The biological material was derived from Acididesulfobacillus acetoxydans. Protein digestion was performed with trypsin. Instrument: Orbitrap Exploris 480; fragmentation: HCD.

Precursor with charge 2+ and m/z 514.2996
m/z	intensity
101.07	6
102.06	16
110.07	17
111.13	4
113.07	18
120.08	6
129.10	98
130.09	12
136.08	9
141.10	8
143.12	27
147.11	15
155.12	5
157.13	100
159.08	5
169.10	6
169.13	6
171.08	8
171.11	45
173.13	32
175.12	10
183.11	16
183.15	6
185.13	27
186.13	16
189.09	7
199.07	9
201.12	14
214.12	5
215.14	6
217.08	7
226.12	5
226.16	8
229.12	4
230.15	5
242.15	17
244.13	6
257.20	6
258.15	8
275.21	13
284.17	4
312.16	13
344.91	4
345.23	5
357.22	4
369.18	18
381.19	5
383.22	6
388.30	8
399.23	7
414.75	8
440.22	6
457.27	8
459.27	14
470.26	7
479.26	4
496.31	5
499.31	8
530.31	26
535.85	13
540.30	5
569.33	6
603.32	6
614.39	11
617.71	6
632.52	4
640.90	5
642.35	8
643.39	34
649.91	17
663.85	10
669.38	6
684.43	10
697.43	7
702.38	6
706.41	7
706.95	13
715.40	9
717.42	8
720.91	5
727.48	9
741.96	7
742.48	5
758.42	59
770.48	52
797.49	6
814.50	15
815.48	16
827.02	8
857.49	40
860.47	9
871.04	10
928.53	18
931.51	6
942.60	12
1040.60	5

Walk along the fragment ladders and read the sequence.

The 2+ precursor at m/z 514.2996 corresponds to a neutral mass of 1026.585 Da.

Reading from the C-terminal end, the y series starts at water plus a proton (19.018):
y1 175.12: +156.10 = R
y3 345.23: +170.11 = a gap that may be A + V, or G + L/I (this step gives no order)
y4 459.27: +114.04 = N
y5 530.31: +71.04 = A
y6 643.39: +113.08 = L/I
y7 758.42: +115.03 = D
y8 857.49: +99.07 = V
y9 928.53: +71.04 = A
Step from the last y ion to MH+: 99.06 = V

Beginning at a proton (1.007), read the b ions from the N-terminus:
b2 171.11: +170.10 = a gap that may be A + V, or G + L/I (this step gives no order)
b(n) 569.33: +398.22 = an unread stretch

The steps fix VAVDLAN[170.11 Da]R, where a mass stands for residues that they leave open. I and L are not distinguished.

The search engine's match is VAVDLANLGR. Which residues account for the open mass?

170.11: LG, 170.106 by calculation
Total: 1026.582 Da calculated, 1026.585 Da from the precursor.

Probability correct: 99%
Peak labels: 143.12 (a2); 171.11 (b2); 175.12 (y1); 345.23 (y3); 399.23 (int(AVDL)); 459.27 (y4); 530.31 (y5); 569.33 (b6); 643.39 (y6); 758.42 (y7); 857.49 (y8); 928.53 (y9)
Likely interfering peptide: AIESIGAILDKKSPELLKK (4+), giving 147.11 (y1); 185.13 (b2); 275.21 (y2); 642.35 (b7); 727.48 (y6); 814.50 (y7); 942.60 (y8)